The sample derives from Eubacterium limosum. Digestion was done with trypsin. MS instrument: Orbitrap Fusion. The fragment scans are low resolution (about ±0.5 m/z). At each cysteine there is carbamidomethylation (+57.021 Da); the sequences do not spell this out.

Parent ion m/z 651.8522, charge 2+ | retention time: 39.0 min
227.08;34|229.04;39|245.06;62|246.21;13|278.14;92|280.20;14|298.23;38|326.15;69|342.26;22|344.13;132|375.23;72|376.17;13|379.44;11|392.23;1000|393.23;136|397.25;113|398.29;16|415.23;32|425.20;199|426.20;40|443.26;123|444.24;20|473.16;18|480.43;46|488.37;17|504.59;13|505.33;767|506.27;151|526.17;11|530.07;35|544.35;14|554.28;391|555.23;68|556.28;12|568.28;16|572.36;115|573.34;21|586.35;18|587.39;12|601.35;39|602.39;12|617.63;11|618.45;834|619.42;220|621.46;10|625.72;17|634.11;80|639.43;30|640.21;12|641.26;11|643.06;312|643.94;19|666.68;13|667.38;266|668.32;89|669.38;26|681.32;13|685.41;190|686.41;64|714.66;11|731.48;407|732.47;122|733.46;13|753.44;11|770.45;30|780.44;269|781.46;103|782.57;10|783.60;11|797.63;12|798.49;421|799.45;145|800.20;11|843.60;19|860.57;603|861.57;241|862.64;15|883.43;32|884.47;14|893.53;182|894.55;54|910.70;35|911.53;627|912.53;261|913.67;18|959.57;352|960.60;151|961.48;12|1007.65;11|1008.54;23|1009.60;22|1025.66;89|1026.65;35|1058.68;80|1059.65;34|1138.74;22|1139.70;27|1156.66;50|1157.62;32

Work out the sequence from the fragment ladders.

Given a precursor m/z of 651.8522 and a charge of 2+, the neutral mass equals 1301.690 Da.

y-ion ladder, read starting at the C-terminus, from H2O plus a proton (19.018):
y2 278.14: +259.12 = a gap consistent with C(+57.02) + V, or K/Q + M
y3 392.23: +114.09 = N
y4 505.33: +113.10 = L/I
y5 618.45: +113.12 = L/I
y6 731.48: +113.03 = L/I
y7 860.57: +129.09 = E
y8 959.57: +99.00 = V
y9 1058.68: +99.11 = V
From the final y ion to the full peptide (MH+): 244.02 = a gap consistent with D + E, or F + P, or L/I + M, or M(+15.99) + P

Here is the b series, read from the N-terminus and starting from a proton (1.007):
b2 245.06: +244.05 = a gap consistent with D + E, or F + P, or L/I + M, or M(+15.99) + P
b3 344.13: +99.07 = V
b4 443.26: +99.13 = V
b5 572.36: +129.10 = E
b6 685.41: +113.05 = L/I
b7 798.49: +113.08 = L/I
b8 911.53: +113.04 = L/I
b9 1025.66: +114.13 = N
Delta mass, final b ion to full peptide (MH+ minus water): 259.03 = a gap consistent with C(+57.02) + V, or K/Q + M

Combined: [gap 244.05]VVELLLN[gap 259.12]. These steps give only the mass of each gap. I and L are not distinguished.

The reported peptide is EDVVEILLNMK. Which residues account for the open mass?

- ED: calculated 244.070, observed 244.05
- MK: calculated 259.135, observed 259.12
Calculated mass 1301.690 Da; observed 1301.690 Da.

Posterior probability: 99%
Explained peaks:
392.23 y3
618.45 y5
505.33 y4
911.53 b8
860.57 y7
798.49 b7
731.48 y6
554.28 b5-H2O
959.57 y8
643.06 prec-H2O++
780.44 b7-H2O
667.38 b6-H2O
912.53 b8 13C
861.57 y7 13C
619.42 y5 13C
425.20 b4-H2O
685.41 b6
893.53 b8-H2O
960.60 y8 13C
506.27 y4 13C
799.45 b7 13C
393.23 y3 13C
344.13 b3
443.26 b4
732.47 y6 13C
572.36 b5
781.46 b7-H2O 13C
278.14 y2
668.32 b6-H2O 13C
1025.66 b9
1058.68 y9
375.23 y3-NH3
326.15 b3-H2O
555.23 b5-H2O 13C
686.41 b6 13C
245.06 b2
480.43 y8++
601.35 y5-NH3
530.07 y9++
1026.65 b9 13C
227.08 b2-H2O
1059.65 y9 13C
415.23 a4
770.45 a7
1139.70 b10-NH3
1008.54 b9-NH3
1138.74 b10-H2O
573.34 b5 13C
444.24 b4 13C
376.17 y3-NH3 13C
602.39 y5-NH3 13C